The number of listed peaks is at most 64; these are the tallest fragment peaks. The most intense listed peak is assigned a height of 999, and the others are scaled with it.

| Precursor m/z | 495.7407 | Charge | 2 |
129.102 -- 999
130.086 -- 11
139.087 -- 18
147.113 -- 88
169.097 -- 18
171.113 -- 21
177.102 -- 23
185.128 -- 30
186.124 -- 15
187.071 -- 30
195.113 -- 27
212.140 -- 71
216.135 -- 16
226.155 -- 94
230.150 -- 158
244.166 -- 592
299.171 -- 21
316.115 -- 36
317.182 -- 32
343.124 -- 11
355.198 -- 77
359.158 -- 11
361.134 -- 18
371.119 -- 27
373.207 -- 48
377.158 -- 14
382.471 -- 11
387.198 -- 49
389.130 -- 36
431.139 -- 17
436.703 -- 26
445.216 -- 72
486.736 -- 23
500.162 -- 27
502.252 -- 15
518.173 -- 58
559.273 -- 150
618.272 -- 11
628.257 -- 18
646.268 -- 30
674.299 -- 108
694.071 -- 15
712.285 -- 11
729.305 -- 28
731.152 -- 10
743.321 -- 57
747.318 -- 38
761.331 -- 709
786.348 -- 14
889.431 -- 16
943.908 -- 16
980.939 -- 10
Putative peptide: TKSN(deam)GEEPK
ID confidence: very high, 99%
PTMs: deamidation on N4 | Molecular formula: C40H67N11O18 | Mass error: +0.3 ppm | Share of listed intensity explained: 88% | From protein: Excitatory amino acid transporter 1 (SLC1A3, P43003) | Residues: 2-10 | Organism: Homo sapiens
Fragment ions:
mz,ion
147.113,y1
244.166,y2
373.207,y3
502.252,y4
559.273,y5
674.299,y6
761.331,y7
889.431,y8
445.216,y8++
230.150,b2
317.182,b3
618.272,b6
747.318,b7
129.102,y1-H2O
130.086,y1-NH3
226.155,y2-H2O
355.198,y3-H2O
743.321,y7-H2O
436.703,y8-NH3++
212.140,b2-H2O
299.171,b3-H2O
729.305,b7-H2O
486.736,precursor-H2O++
187.071,internal-GE
216.135,internal-KS
316.115,internal-GEE
389.130,internal-SN(deam)GE
431.139,internal-N(deam)GEE

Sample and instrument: Origin (species): Homo sapiens. Sample conditions: clinical group: histologically normal; time: adult; material: frontal cortex; extract: basic reversed-phase peptide fractionation; method: basic reversed-phase fractionation, LTQ Orbitrap Elite; fraction: 01. For digestion, trypsin was used. Fragmentation used: HCD.